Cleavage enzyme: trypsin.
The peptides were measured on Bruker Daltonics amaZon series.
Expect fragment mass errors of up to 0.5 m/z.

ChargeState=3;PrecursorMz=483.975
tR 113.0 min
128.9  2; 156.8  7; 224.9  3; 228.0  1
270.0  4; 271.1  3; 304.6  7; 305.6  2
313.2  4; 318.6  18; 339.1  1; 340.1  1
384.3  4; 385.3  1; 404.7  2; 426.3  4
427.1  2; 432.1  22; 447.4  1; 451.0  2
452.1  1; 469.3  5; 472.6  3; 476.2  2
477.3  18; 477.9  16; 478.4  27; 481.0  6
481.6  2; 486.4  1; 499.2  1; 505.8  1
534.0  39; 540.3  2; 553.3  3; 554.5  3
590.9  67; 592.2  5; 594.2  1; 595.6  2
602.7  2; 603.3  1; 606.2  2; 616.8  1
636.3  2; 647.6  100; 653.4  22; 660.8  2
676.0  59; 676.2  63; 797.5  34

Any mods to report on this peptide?
The answer is no.

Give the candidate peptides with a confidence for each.
#1 VGLNLRPELLVVK (99%)

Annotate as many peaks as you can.
797.5 y7 | 477.3 y8++ | 534.0 y9++ | 590.9 y10++ | 647.6 y11++ | 432.1 y11+++ | 676.2 y12++ | 451.0 y12+++ | 270.0 b3 | 384.3 b4 | 653.4 b6 | 554.5 y5-NH3 | 478.4 p-H2O+++ | 385.3 b4 13C